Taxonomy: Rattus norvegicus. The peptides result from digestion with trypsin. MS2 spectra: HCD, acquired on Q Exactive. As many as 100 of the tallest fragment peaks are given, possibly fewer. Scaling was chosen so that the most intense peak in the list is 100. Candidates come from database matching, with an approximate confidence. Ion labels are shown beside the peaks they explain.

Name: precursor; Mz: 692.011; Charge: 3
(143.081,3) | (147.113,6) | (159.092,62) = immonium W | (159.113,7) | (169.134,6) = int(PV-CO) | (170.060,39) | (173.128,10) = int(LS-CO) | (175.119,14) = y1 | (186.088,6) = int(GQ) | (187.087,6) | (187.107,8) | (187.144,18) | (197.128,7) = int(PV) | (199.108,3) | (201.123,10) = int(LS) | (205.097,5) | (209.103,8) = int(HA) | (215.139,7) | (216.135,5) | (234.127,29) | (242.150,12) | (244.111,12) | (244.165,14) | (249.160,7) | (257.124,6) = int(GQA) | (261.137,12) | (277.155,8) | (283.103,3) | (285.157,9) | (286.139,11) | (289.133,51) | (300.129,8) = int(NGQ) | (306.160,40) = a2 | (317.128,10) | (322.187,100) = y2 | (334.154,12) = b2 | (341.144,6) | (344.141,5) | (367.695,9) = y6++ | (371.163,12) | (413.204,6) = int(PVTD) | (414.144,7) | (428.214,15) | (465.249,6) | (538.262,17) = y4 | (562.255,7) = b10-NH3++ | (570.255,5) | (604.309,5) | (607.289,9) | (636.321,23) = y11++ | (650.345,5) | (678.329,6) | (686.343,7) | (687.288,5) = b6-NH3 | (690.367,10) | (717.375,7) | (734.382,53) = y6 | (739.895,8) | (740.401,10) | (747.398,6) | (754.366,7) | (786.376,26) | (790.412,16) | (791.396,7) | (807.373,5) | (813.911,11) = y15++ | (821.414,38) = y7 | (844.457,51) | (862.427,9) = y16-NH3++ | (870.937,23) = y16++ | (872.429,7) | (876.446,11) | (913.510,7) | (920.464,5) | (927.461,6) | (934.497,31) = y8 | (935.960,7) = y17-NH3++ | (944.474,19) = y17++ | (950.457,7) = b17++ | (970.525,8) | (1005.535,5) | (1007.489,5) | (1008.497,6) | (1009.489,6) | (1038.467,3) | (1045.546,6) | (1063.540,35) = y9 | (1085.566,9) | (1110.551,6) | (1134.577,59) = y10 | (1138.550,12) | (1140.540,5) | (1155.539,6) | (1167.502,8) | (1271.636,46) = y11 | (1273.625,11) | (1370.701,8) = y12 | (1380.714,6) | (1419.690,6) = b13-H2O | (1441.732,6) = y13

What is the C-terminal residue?
Residue: arginine (R).

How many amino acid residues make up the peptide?
Its length is 18 residues.

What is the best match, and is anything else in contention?
WFNGQAVHAELSPVTDFR
Certainty: 0.99

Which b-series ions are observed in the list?
b2 and b17.

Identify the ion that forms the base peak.
For m/z 322.187, the assignment is y2: the last 2 residues (FR), charge 1+.

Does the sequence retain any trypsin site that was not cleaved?
None.